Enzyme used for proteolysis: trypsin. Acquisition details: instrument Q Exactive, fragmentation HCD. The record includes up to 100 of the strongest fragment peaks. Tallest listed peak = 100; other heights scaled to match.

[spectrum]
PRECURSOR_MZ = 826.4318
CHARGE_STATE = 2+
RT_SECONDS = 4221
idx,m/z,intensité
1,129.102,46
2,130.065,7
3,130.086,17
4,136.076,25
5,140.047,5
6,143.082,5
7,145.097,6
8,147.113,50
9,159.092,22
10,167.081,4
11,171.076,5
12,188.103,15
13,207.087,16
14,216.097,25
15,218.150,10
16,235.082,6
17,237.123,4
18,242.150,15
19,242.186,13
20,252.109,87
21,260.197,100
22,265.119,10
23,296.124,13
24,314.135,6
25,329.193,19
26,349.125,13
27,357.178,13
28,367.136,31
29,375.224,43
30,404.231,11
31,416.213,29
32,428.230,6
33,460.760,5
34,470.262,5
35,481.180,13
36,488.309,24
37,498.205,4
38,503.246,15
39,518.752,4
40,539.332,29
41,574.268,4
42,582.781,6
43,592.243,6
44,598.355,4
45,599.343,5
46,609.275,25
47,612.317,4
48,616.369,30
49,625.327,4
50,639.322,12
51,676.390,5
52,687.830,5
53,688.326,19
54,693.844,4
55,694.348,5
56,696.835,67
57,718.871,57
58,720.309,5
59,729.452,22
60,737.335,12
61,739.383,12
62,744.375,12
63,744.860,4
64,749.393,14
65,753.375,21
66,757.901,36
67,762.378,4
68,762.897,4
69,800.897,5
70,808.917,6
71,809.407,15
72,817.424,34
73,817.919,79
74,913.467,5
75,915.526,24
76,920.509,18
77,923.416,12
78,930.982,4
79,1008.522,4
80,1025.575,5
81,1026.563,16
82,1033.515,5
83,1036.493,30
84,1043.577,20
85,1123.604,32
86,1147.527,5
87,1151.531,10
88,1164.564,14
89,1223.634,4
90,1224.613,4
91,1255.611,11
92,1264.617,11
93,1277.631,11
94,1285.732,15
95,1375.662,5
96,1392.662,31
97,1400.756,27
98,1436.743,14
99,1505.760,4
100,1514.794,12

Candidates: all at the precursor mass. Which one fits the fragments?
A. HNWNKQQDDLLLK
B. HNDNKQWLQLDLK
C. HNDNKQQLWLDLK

HNDNKQWLQLDLK, option B. b and y ions matched in the spectrum: 10 for A, 28 for B and 23 for C.

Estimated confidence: secure
Annotated peaks:
- 129.10: y1-H2O
- 130.09: y1-NH3
- 147.11: y1
- 159.09: imm(W)
- 235.08: b2-NH3
- 242.15: int LQ
- 242.19: y2-H2O
- 252.11: b2
- 260.20: y2
- 349.13: b3-H2O
- 357.18: int QLD
- 367.14: b3
- 375.22: y3
- 428.23: int QWL
- 470.26: int LQLD
- 481.18: b4
- 488.31: y4
- 518.75: b8^2
- 574.27: b9-NH3^2
- 582.78: b9^2
- 592.24: b5-NH3
- 598.36: y5-H2O
- 599.34: y5-NH3
- 609.28: b5
- 616.37: y5
- 639.32: b10^2
- 687.83: b11-H2O^2
- 688.33: b11-NH3^2
- 696.84: b11^2
- 720.31: b6-NH3
- 729.45: y6
- 737.34: b6
- 744.38: b12-H2O^2
- 744.86: b12-NH3^2
- 749.39: y12-NH3^2
- 753.38: b12^2
- 757.90: y12^2
- 817.42: p-H2O^2
- 817.92: p-NH3^2
- 915.53: y7
- 923.42: b7
- 1025.58: y8-H2O
- 1026.56: y8-NH3
- 1036.49: b8
- 1043.58: y8
- 1147.53: b9-NH3
- 1164.56: b9
- 1277.63: b10
- 1285.73: y10
- 1392.66: b11
- 1400.76: y11
- 1505.76: b12
- 1514.79: y12